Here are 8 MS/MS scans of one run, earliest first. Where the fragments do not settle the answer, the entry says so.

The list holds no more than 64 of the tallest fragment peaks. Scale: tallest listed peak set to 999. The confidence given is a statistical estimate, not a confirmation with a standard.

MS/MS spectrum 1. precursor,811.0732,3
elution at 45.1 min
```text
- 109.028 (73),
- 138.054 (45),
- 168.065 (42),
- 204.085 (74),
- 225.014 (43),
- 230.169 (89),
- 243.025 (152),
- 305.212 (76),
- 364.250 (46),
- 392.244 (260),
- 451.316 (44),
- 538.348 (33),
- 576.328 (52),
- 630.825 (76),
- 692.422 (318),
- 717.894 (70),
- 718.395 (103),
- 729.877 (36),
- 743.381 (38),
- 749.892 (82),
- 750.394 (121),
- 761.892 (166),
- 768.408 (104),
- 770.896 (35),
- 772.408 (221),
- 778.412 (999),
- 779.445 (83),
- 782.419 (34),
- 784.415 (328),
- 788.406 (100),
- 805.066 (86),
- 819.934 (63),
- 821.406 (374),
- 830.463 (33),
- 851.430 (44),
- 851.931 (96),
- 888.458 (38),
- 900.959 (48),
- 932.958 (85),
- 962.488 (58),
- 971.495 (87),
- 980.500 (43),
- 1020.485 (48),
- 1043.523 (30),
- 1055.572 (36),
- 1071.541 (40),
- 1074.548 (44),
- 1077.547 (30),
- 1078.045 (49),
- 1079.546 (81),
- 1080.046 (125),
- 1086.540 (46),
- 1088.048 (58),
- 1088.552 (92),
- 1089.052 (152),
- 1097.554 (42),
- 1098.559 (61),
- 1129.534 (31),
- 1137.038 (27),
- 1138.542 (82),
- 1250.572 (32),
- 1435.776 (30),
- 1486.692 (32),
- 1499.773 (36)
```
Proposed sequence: [+304.2071]-SPSPDSAASRPQSS[+79.9663]PGSK[+304.2071] [tentative, 50%]; else [+304.2071]-SPSPDSAASRPQS[+79.9663]SPGSK[+304.2071] [doubtful, 35%]
Peak annotations (best match):
```text
- 109.028 (73) [unknown],
- 138.054 (45) [unknown],
- 168.065 (42) [unknown],
- 204.085 (74) [unknown],
- 225.014 (43) [unknown],
- 230.169 (89) [unknown],
- 243.025 (152) [unknown],
- 305.212 (76) [whole tag],
- 364.250 (46) [a1],
- 392.244 (260) [b1],
- 451.316 (44) [y1],
- 538.348 (33) [y2],
- 576.328 (52) [b3],
- 630.825 (76) [b10^2+],
- 692.422 (318) [y4],
- 717.894 (70) [unknown],
- 718.395 (103) [unknown],
- 729.877 (36) [unknown],
- 743.381 (38) [b12^2+],
- 749.892 (82) [unknown],
- 750.394 (121) [unknown],
- 761.892 (166) [unknown],
- 768.408 (104) [unknown],
- 770.896 (35) [unknown],
- 772.408 (221) [unknown],
- 778.412 (999) [p-98^3+],
- 779.445 (83) [unknown],
- 782.419 (34) [unknown],
- 784.415 (328) [unknown],
- 788.406 (100) [b5],
- 805.066 (86) [p-18^3+],
- 819.934 (63) [unknown],
- 821.406 (374) [b14-98^2+],
- 830.463 (33) [unknown],
- 851.430 (44) [unknown],
- 851.931 (96) [unknown],
- 888.458 (38) [unknown],
- 900.959 (48) [unknown],
- 932.958 (85) [unknown],
- 962.488 (58) [unknown],
- 971.495 (87) [y17-98^2+],
- 980.500 (43) [unknown],
- 1020.485 (48) [y17^2+],
- 1043.523 (30) [unknown],
- 1055.572 (36) [unknown],
- 1071.541 (40) [unknown],
- 1074.548 (44) [unknown],
- 1077.547 (30) [unknown],
- 1078.045 (49) [unknown],
- 1079.546 (81) [unknown],
- 1080.046 (125) [unknown],
- 1086.540 (46) [b9-18],
- 1088.048 (58) [unknown],
- 1088.552 (92) [unknown],
- 1089.052 (152) [unknown],
- 1097.554 (42) [unknown],
- 1098.559 (61) [unknown],
- 1129.534 (31) [unknown],
- 1137.038 (27) [unknown],
- 1138.542 (82) [unknown],
- 1250.572 (32) [unknown],
- 1435.776 (30) [unknown],
- 1486.692 (32) [unknown],
- 1499.773 (36) [unknown]
```

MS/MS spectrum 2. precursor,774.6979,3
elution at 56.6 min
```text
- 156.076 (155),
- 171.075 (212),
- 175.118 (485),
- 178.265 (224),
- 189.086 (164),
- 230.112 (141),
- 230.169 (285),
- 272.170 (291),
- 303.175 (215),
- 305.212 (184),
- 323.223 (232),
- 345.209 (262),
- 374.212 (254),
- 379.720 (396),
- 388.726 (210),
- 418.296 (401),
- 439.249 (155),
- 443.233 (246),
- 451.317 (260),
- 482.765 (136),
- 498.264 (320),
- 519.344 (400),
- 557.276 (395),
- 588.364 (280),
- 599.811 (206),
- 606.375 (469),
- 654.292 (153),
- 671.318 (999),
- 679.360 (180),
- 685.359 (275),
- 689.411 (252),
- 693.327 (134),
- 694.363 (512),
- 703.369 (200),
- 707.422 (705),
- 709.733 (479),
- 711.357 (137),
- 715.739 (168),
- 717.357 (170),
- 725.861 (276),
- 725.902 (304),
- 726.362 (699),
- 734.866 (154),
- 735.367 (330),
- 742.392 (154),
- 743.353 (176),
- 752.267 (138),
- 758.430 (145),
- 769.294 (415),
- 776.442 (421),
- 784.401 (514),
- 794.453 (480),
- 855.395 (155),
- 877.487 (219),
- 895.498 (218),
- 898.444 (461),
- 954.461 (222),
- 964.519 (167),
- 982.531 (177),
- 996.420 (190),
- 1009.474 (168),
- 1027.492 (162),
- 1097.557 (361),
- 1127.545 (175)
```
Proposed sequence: [+304.2071]-LTSTSTSDTQNINNS[+79.9663]AQR [confident, 99%]
Modified residues: a TMTpro tag on the N-terminus and phosphorylation on S15 | Chemical formula: C83[13C]7H154N27[15N]2O40P | Mass error: -4.4 ppm | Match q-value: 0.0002 | Order not shown by the fragments: T9-Q10, N11-I12, N13-S15
Peak annotations:
```text
- 156.076 (155) [unknown],
- 171.075 (212) [internal-TS-18],
- 175.118 (485) [y1],
- 178.265 (224) [unknown],
- 189.086 (164) [internal-TS],
- 230.112 (141) [internal-TQ],
- 230.169 (285) [unknown],
- 272.170 (291) [unknown],
- 303.175 (215) [y2],
- 305.212 (184) [whole tag],
- 323.223 (232) [unknown],
- 345.209 (262) [unknown],
- 374.212 (254) [y3],
- 379.720 (396) [unknown],
- 388.726 (210) [unknown],
- 418.296 (401) [b1],
- 439.249 (155) [unknown],
- 443.233 (246) [y4-98],
- 451.317 (260) [unknown],
- 482.765 (136) [unknown],
- 498.264 (320) [unknown],
- 519.344 (400) [b2],
- 557.276 (395) [y5-98],
- 588.364 (280) [b3-18],
- 599.811 (206) [unknown],
- 606.375 (469) [b3],
- 654.292 (153) [unknown],
- 671.318 (999) [y6-98],
- 679.360 (180) [unknown],
- 685.359 (275) [unknown],
- 689.411 (252) [b4-18],
- 693.327 (134) [unknown],
- 694.363 (512) [unknown],
- 703.369 (200) [unknown],
- 707.422 (705) [b4],
- 709.733 (479) [unknown],
- 711.357 (137) [unknown],
- 715.739 (168) [unknown],
- 717.357 (170) [unknown],
- 725.861 (276) [unknown],
- 725.902 (304) [unknown],
- 726.362 (699) [unknown],
- 734.866 (154) [unknown],
- 735.367 (330) [unknown],
- 742.392 (154) [unknown],
- 743.353 (176) [unknown],
- 752.267 (138) [y6-17],
- 758.430 (145) [unknown],
- 769.294 (415) [y6],
- 776.442 (421) [b5-18],
- 784.401 (514) [y7-98],
- 794.453 (480) [b5],
- 855.395 (155) [unknown],
- 877.487 (219) [b6-18],
- 895.498 (218) [b6],
- 898.444 (461) [y8-98],
- 954.461 (222) [unknown],
- 964.519 (167) [b7-18],
- 982.531 (177) [b7],
- 996.420 (190) [y8],
- 1009.474 (168) [unknown],
- 1027.492 (162) [unknown],
- 1097.557 (361) [b8],
- 1127.545 (175) [y10-98]
```

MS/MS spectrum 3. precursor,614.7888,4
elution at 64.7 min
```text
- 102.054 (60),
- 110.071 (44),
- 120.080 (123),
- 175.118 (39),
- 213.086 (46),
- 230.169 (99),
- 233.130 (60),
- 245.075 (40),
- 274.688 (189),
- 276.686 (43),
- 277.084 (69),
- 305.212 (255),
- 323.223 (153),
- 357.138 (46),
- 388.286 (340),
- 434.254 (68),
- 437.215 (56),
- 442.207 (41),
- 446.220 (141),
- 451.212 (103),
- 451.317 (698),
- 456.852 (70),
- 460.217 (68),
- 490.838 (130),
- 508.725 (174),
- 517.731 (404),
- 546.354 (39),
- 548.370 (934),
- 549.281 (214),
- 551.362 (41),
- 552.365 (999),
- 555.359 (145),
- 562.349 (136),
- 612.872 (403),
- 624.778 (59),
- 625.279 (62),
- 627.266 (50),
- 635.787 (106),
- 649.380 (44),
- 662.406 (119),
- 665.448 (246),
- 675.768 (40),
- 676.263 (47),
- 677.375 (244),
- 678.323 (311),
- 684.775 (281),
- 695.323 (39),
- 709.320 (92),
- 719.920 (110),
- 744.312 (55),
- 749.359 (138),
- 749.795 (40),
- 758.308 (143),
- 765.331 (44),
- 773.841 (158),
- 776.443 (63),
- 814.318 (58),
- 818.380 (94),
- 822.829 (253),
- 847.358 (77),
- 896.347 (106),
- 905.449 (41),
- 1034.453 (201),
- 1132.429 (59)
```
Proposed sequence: [+304.2071]-S[+79.9663]QHSSGNGNDFEM[+15.9949]ITK[+304.2071] [tentative, 55%]; else [+304.2071]-SQHS[+79.9663]SGNGNDFEM[+15.9949]ITK[+304.2071] [doubtful, 15%]; else [+304.2071]-SQHSS[+79.9663]GNGNDFEM[+15.9949]ITK[+304.2071] [doubtful, 15%]
Peak annotations (best match):
```text
- 102.054 (60) [immonium E],
- 110.071 (44) [immonium H],
- 120.080 (123) [immonium F],
- 175.118 (39) [unknown],
- 213.086 (46) [unknown],
- 230.169 (99) [unknown],
- 233.130 (60) [unknown],
- 245.075 (40) [unknown],
- 274.688 (189) [unknown],
- 276.686 (43) [y2^2+],
- 277.084 (69) [unknown],
- 305.212 (255) [whole tag],
- 323.223 (153) [unknown],
- 357.138 (46) [unknown],
- 388.286 (340) [unknown],
- 434.254 (68) [unknown],
- 437.215 (56) [unknown],
- 442.207 (41) [unknown],
- 446.220 (141) [unknown],
- 451.212 (103) [unknown],
- 451.317 (698) [y1],
- 456.852 (70) [unknown],
- 460.217 (68) [unknown],
- 490.838 (130) [unknown],
- 508.725 (174) [unknown],
- 517.731 (404) [unknown],
- 546.354 (39) [unknown],
- 548.370 (934) [unknown],
- 549.281 (214) [unknown],
- 551.362 (41) [unknown],
- 552.365 (999) [y2],
- 555.359 (145) [unknown],
- 562.349 (136) [unknown],
- 612.872 (403) [unknown],
- 624.778 (59) [unknown],
- 625.279 (62) [unknown],
- 627.266 (50) [b9^2+],
- 635.787 (106) [b10-98^2+],
- 649.380 (44) [unknown],
- 662.406 (119) [unknown],
- 665.448 (246) [y3],
- 675.768 (40) [b10-18^2+],
- 676.263 (47) [b10-17^2+],
- 677.375 (244) [unknown],
- 678.323 (311) [unknown],
- 684.775 (281) [b10^2+],
- 695.323 (39) [unknown],
- 709.320 (92) [b11-98^2+],
- 719.920 (110) [unknown],
- 744.312 (55) [unknown],
- 749.359 (138) [unknown],
- 749.795 (40) [b11-17^2+],
- 758.308 (143) [b11^2+],
- 765.331 (44) [unknown],
- 773.841 (158) [b12-98^2+],
- 776.443 (63) [unknown],
- 814.318 (58) [b12-17^2+],
- 818.380 (94) [unknown],
- 822.829 (253) [b12^2+],
- 847.358 (77) [b13-98^2+],
- 896.347 (106) [b13^2+],
- 905.449 (41) [unknown],
- 1034.453 (201) [unknown],
- 1132.429 (59) [unknown]
```

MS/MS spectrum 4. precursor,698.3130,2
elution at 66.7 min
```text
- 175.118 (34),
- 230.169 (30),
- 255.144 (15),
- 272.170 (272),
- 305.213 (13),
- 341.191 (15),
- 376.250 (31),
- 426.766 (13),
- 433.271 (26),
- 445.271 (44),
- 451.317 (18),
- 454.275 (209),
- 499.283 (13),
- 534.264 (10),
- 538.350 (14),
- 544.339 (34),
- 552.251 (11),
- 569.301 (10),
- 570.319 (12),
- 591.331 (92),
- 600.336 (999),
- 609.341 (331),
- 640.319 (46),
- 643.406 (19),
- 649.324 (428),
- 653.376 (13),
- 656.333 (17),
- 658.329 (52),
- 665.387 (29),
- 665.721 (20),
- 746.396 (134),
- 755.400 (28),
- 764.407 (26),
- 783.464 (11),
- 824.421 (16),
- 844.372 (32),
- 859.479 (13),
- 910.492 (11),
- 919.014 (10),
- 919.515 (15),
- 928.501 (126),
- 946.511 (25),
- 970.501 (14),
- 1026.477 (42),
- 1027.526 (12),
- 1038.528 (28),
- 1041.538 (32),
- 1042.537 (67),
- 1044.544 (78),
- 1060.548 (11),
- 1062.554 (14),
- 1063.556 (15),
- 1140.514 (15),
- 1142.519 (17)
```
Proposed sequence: [+304.2071]-AS[+79.9663]VSDLS[+79.9663]PR [confident, 99%]
Modified residues: a TMTpro tag on the N-terminus, phosphorylation on S2 and phosphorylation on S7 | Chemical formula: C46[13C]7H93N13[15N]2O24P2 | Mass error: -3.9 ppm | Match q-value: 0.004 | Order not shown by the fragments: S2-D5, L6-S7
Peak annotations:
```text
- 175.118 (34) [y1],
- 230.169 (30) [unknown],
- 255.144 (15) [y2-17],
- 272.170 (272) [y2],
- 305.213 (13) [whole tag],
- 341.191 (15) [y3-98],
- 376.250 (31) [b1],
- 426.766 (13) [unknown],
- 433.271 (26) [unknown],
- 445.271 (44) [b2-98],
- 451.317 (18) [unknown],
- 454.275 (209) [y4-98],
- 499.283 (13) [unknown],
- 534.264 (10) [unknown],
- 538.350 (14) [unknown],
- 544.339 (34) [b3-98],
- 552.251 (11) [y4],
- 569.301 (10) [y5-98],
- 570.319 (12) [unknown],
- 591.331 (92) [unknown],
- 600.336 (999) [unknown],
- 609.341 (331) [unknown],
- 640.319 (46) [unknown],
- 643.406 (19) [unknown],
- 649.324 (428) [p-98^2+],
- 653.376 (13) [unknown],
- 656.333 (17) [y6-98],
- 658.329 (52) [unknown],
- 665.387 (29) [unknown],
- 665.721 (20) [unknown],
- 746.396 (134) [b5-98],
- 755.400 (28) [y7-98],
- 764.407 (26) [unknown],
- 783.464 (11) [unknown],
- 824.421 (16) [unknown],
- 844.372 (32) [b5],
- 859.479 (13) [b6-98],
- 910.492 (11) [unknown],
- 919.014 (10) [unknown],
- 919.515 (15) [unknown],
- 928.501 (126) [unknown],
- 946.511 (25) [unknown],
- 970.501 (14) [unknown],
- 1026.477 (42) [b7-98],
- 1027.526 (12) [unknown],
- 1038.528 (28) [unknown],
- 1041.538 (32) [unknown],
- 1042.537 (67) [unknown],
- 1044.544 (78) [unknown],
- 1060.548 (11) [unknown],
- 1062.554 (14) [unknown],
- 1063.556 (15) [unknown],
- 1140.514 (15) [unknown],
- 1142.519 (17) [unknown]
```

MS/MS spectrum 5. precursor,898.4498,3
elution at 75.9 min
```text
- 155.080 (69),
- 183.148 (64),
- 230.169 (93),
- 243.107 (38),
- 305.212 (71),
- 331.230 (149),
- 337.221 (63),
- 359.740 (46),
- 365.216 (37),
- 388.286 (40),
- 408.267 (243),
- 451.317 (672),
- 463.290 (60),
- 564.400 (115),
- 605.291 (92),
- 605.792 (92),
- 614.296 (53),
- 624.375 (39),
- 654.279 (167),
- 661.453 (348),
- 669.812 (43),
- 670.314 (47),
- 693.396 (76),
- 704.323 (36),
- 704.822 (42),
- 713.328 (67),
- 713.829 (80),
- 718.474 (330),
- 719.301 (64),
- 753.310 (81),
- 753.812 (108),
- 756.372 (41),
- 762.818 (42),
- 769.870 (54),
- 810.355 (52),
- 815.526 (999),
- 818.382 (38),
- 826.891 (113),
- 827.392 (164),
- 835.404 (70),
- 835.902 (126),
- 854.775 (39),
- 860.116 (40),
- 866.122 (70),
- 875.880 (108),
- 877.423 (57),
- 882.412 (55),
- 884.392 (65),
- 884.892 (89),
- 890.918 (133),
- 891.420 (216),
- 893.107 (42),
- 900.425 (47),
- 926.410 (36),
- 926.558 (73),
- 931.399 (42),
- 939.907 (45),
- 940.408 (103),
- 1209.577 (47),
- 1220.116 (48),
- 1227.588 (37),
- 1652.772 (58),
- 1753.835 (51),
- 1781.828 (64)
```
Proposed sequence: [+304.2071]-YRS[+79.9663]QSGEDESLNQPGPIK[+304.2071] [tentative, 50%]; else [+304.2071]-YRSQS[+79.9663]GEDESLNQPGPIK[+304.2071] [tentative, 40%]
Peak annotations (best match):
```text
- 155.080 (69) [internal-PG],
- 183.148 (64) [unknown],
- 230.169 (93) [unknown],
- 243.107 (38) [internal-NQ],
- 305.212 (71) [whole tag],
- 331.230 (149) [y3^2+],
- 337.221 (63) [unknown],
- 359.740 (46) [y4^2+],
- 365.216 (37) [internal-PGPI],
- 388.286 (40) [unknown],
- 408.267 (243) [y5^2+],
- 451.317 (672) [y1],
- 463.290 (60) [unknown],
- 564.400 (115) [y2],
- 605.291 (92) [b8-98^2+],
- 605.792 (92) [b8-98^2+ isotope],
- 614.296 (53) [unknown],
- 624.375 (39) [b2],
- 654.279 (167) [b8^2+],
- 661.453 (348) [y3],
- 669.812 (43) [b9-98^2+],
- 670.314 (47) [b9-98^2+ isotope],
- 693.396 (76) [b3-98],
- 704.323 (36) [unknown],
- 704.822 (42) [unknown],
- 713.328 (67) [b10-98^2+],
- 713.829 (80) [b10-98^2+ isotope],
- 718.474 (330) [y4],
- 719.301 (64) [unknown],
- 753.310 (81) [b10-18^2+],
- 753.812 (108) [b10-18^2+ isotope],
- 756.372 (41) [unknown],
- 762.818 (42) [unknown],
- 769.870 (54) [b11-98^2+],
- 810.355 (52) [unknown],
- 815.526 (999) [y5],
- 818.382 (38) [unknown],
- 826.891 (113) [b12-98^2+],
- 827.392 (164) [b12-98^2+ isotope],
- 835.404 (70) [unknown],
- 835.902 (126) [unknown],
- 854.775 (39) [unknown],
- 860.116 (40) [unknown],
- 866.122 (70) [unknown],
- 875.880 (108) [b12^2+],
- 877.423 (57) [unknown],
- 882.412 (55) [unknown],
- 884.392 (65) [unknown],
- 884.892 (89) [unknown],
- 890.918 (133) [b13-98^2+],
- 891.420 (216) [b13-98^2+ isotope],
- 893.107 (42) [unknown],
- 900.425 (47) [unknown],
- 926.410 (36) [unknown],
- 926.558 (73) [y6-17],
- 931.399 (42) [b13-17^2+],
- 939.907 (45) [b13^2+],
- 940.408 (103) [unknown],
- 1209.577 (47) [b8-98],
- 1220.116 (48) [unknown],
- 1227.588 (37) [unknown],
- 1652.772 (58) [b12-98],
- 1753.835 (51) [unknown],
- 1781.828 (64) [unknown]
```

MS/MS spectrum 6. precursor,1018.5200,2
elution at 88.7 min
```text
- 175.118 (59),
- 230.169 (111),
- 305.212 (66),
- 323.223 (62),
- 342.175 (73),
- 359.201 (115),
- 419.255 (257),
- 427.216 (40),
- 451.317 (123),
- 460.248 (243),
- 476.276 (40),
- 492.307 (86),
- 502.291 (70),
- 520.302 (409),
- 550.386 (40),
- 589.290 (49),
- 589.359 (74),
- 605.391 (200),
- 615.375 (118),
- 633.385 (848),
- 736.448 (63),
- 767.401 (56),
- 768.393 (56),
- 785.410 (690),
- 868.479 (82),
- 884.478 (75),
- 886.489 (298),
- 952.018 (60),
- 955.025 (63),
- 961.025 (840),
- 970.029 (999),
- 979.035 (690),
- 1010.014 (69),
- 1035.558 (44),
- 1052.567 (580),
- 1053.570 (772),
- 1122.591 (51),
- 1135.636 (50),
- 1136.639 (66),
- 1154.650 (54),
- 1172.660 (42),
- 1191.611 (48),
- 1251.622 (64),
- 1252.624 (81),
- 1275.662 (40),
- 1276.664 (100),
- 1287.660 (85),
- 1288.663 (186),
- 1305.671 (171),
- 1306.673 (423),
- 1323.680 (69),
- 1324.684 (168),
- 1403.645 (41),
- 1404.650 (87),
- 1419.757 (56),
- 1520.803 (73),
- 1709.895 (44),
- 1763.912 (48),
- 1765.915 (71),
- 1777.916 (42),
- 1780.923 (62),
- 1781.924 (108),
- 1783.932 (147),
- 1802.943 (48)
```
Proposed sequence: [+304.2071]-NTLPSS[+79.9663]PAVPVETPSR [fairly confident, 85%]; else [+304.2071]-NTLPS[+79.9663]SPAVPVETPSR [doubtful, 15%]
Modified residues: a TMTpro tag on the N-terminus and phosphorylation on S6 | Chemical formula: C79[13C]7H144N21[15N]2O31P | Mass error: -2.8 ppm | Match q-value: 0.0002 | Order not shown by the fragments: P4-S6, P7-A8, P10-V11, P14-S15
Peak annotations (best match):
```text
- 175.118 (59) [y1],
- 230.169 (111) [unknown],
- 305.212 (66) [whole tag],
- 323.223 (62) [unknown],
- 342.175 (73) [y3-17],
- 359.201 (115) [y3],
- 419.255 (257) [b1],
- 427.216 (40) [internal-PVET],
- 451.317 (123) [unknown],
- 460.248 (243) [y4],
- 476.276 (40) [unknown],
- 492.307 (86) [a2],
- 502.291 (70) [b2-18],
- 520.302 (409) [b2],
- 550.386 (40) [unknown],
- 589.290 (49) [y5],
- 589.359 (74) [unknown],
- 605.391 (200) [a3],
- 615.375 (118) [b3-18],
- 633.385 (848) [b3],
- 736.448 (63) [unknown],
- 767.401 (56) [y7-18],
- 768.393 (56) [unknown],
- 785.410 (690) [y7],
- 868.479 (82) [unknown],
- 884.478 (75) [y8],
- 886.489 (298) [b6-98],
- 952.018 (60) [unknown],
- 955.025 (63) [unknown],
- 961.025 (840) [unknown],
- 970.029 (999) [unknown],
- 979.035 (690) [unknown],
- 1010.014 (69) [unknown],
- 1035.558 (44) [unknown],
- 1052.567 (580) [y10],
- 1053.570 (772) [unknown],
- 1122.591 (51) [unknown],
- 1135.636 (50) [unknown],
- 1136.639 (66) [unknown],
- 1154.650 (54) [unknown],
- 1172.660 (42) [unknown],
- 1191.611 (48) [unknown],
- 1251.622 (64) [b9],
- 1252.624 (81) [b9 isotope],
- 1275.662 (40) [unknown],
- 1276.664 (100) [unknown],
- 1287.660 (85) [unknown],
- 1288.663 (186) [unknown],
- 1305.671 (171) [y13-98],
- 1306.673 (423) [unknown],
- 1323.680 (69) [unknown],
- 1324.684 (168) [unknown],
- 1403.645 (41) [y13],
- 1404.650 (87) [unknown],
- 1419.757 (56) [unknown],
- 1520.803 (73) [unknown],
- 1709.895 (44) [unknown],
- 1763.912 (48) [unknown],
- 1765.915 (71) [unknown],
- 1777.916 (42) [unknown],
- 1780.923 (62) [unknown],
- 1781.924 (108) [unknown],
- 1783.932 (147) [unknown],
- 1802.943 (48) [unknown]
```

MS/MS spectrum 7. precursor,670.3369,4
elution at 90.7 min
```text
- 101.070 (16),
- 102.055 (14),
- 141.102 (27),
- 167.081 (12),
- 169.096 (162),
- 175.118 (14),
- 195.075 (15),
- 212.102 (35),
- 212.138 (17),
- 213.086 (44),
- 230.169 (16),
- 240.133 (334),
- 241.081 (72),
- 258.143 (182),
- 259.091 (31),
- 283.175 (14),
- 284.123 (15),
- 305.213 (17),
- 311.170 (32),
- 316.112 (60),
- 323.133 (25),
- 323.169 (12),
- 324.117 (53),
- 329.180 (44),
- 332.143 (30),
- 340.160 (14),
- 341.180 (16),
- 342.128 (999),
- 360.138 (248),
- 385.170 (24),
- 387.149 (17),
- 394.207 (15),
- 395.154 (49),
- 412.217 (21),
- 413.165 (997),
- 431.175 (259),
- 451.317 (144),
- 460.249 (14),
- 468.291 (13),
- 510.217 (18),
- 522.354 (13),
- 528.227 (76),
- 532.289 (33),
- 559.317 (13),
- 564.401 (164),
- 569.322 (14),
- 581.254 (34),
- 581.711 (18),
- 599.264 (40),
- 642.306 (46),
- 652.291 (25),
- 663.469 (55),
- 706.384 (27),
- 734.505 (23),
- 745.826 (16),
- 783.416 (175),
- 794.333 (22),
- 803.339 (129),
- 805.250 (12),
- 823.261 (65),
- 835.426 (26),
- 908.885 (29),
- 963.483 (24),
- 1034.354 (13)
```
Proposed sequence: [+304.2071]-TYVDPHTY[+79.9663]EDPNQAVLK[+304.2071] [leaning, 80%]; else [+304.2071]-TYVDPHT[+79.9663]YEDPNQAVLK[+304.2071] [doubtful, 10%]
Peak annotations (best match):
```text
- 101.070 (16) [immonium Q],
- 102.055 (14) [immonium E],
- 141.102 (27) [unknown],
- 167.081 (12) [unknown],
- 169.096 (162) [unknown],
- 175.118 (14) [unknown],
- 195.075 (15) [unknown],
- 212.102 (35) [unknown],
- 212.138 (17) [unknown],
- 213.086 (44) [unknown],
- 230.169 (16) [unknown],
- 240.133 (334) [unknown],
- 241.081 (72) [unknown],
- 258.143 (182) [unknown],
- 259.091 (31) [unknown],
- 283.175 (14) [unknown],
- 284.123 (15) [unknown],
- 305.213 (17) [whole tag],
- 311.170 (32) [unknown],
- 316.112 (60) [unknown],
- 323.133 (25) [unknown],
- 323.169 (12) [unknown],
- 324.117 (53) [unknown],
- 329.180 (44) [unknown],
- 332.143 (30) [unknown],
- 340.160 (14) [unknown],
- 341.180 (16) [unknown],
- 342.128 (999) [unknown],
- 360.138 (248) [unknown],
- 385.170 (24) [unknown],
- 387.149 (17) [unknown],
- 394.207 (15) [unknown],
- 395.154 (49) [unknown],
- 412.217 (21) [unknown],
- 413.165 (997) [unknown],
- 431.175 (259) [unknown],
- 451.317 (144) [y1],
- 460.249 (14) [unknown],
- 468.291 (13) [unknown],
- 510.217 (18) [unknown],
- 522.354 (13) [unknown],
- 528.227 (76) [unknown],
- 532.289 (33) [unknown],
- 559.317 (13) [unknown],
- 564.401 (164) [y2],
- 569.322 (14) [b2],
- 581.254 (34) [unknown],
- 581.711 (18) [unknown],
- 599.264 (40) [unknown],
- 642.306 (46) [unknown],
- 652.291 (25) [unknown],
- 663.469 (55) [y3],
- 706.384 (27) [unknown],
- 734.505 (23) [y4],
- 745.826 (16) [b9^2+],
- 783.416 (175) [b4],
- 794.333 (22) [b10-18^2+],
- 803.339 (129) [b10^2+],
- 805.250 (12) [unknown],
- 823.261 (65) [unknown],
- 835.426 (26) [unknown],
- 908.885 (29) [b12^2+],
- 963.483 (24) [unknown],
- 1034.354 (13) [unknown]
```

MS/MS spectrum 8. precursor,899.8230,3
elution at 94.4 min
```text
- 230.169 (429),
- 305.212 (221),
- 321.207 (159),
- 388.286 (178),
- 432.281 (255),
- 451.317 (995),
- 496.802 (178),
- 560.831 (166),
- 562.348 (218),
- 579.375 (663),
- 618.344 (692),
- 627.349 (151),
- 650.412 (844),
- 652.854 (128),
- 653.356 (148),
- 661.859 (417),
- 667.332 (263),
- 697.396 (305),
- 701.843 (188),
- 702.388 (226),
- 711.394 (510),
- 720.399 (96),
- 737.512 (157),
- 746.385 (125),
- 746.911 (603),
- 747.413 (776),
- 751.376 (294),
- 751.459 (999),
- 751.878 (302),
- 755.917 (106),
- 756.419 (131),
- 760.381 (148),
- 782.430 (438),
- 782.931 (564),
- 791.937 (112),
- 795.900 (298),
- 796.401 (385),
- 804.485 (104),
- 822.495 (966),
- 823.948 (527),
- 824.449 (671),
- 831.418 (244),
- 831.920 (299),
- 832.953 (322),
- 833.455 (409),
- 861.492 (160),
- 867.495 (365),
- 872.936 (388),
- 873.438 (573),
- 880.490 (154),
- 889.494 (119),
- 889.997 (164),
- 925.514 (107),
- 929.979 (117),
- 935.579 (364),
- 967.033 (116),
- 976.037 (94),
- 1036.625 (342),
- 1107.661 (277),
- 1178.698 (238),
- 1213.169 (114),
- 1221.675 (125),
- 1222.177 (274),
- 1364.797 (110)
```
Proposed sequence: [+304.2071]-K[+304.2071]GS[+79.9663]EQDSVAATLATAQK[+304.2071] [confident, 98%]
Modified residues: a TMTpro tag on the N-terminus, a TMTpro tag on K1, phosphorylation on S3 and a TMTpro tag on K17 | Chemical formula: C94[13C]21H197N24[15N]6O40P | Mass error: -3.6 ppm | Order not shown by the fragments: G2-D6, S7-V8
Peak annotations:
```text
- 230.169 (429) [unknown],
- 305.212 (221) [whole tag],
- 321.207 (159) [unknown],
- 388.286 (178) [unknown],
- 432.281 (255) [b3-98^2+],
- 451.317 (995) [y1],
- 496.802 (178) [b4-98^2+],
- 560.831 (166) [b5-98^2+],
- 562.348 (218) [y2-17],
- 579.375 (663) [y2],
- 618.344 (692) [b6-98^2+],
- 627.349 (151) [unknown],
- 650.412 (844) [y3],
- 652.854 (128) [unknown],
- 653.356 (148) [unknown],
- 661.859 (417) [b7-98^2+],
- 667.332 (263) [b6^2+],
- 697.396 (305) [unknown],
- 701.843 (188) [b7-18^2+],
- 702.388 (226) [unknown],
- 711.394 (510) [b8-98^2+],
- 720.399 (96) [unknown],
- 737.512 (157) [b1],
- 746.385 (125) [unknown],
- 746.911 (603) [b9-98^2+],
- 747.413 (776) [b9-98^2+ isotope],
- 751.376 (294) [b8-18^2+],
- 751.459 (999) [y4],
- 751.878 (302) [b8-18^2+ isotope],
- 755.917 (106) [unknown],
- 756.419 (131) [unknown],
- 760.381 (148) [b8^2+],
- 782.430 (438) [b10-98^2+],
- 782.931 (564) [b10-98^2+ isotope],
- 791.937 (112) [unknown],
- 795.900 (298) [b9^2+],
- 796.401 (385) [b9^2+ isotope],
- 804.485 (104) [y5-18],
- 822.495 (966) [y5],
- 823.948 (527) [unknown],
- 824.449 (671) [unknown],
- 831.418 (244) [b10^2+],
- 831.920 (299) [b10^2+ isotope],
- 832.953 (322) [b11-98^2+],
- 833.455 (409) [b11-98^2+ isotope],
- 861.492 (160) [unknown],
- 867.495 (365) [unknown],
- 872.936 (388) [b11-18^2+],
- 873.438 (573) [b11-18^2+ isotope],
- 880.490 (154) [unknown],
- 889.494 (119) [b12-98^2+],
- 889.997 (164) [b12-98^2+ isotope],
- 925.514 (107) [unknown],
- 929.979 (117) [unknown],
- 935.579 (364) [y6],
- 967.033 (116) [unknown],
- 976.037 (94) [unknown],
- 1036.625 (342) [y7],
- 1107.661 (277) [y8],
- 1178.698 (238) [y9],
- 1213.169 (114) [unknown],
- 1221.675 (125) [unknown],
- 1222.177 (274) [unknown],
- 1364.797 (110) [y11]
```

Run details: Experimental condition: fraction: 5. The peptides result from digestion with trypsin. Note that fragmentation was by HCD.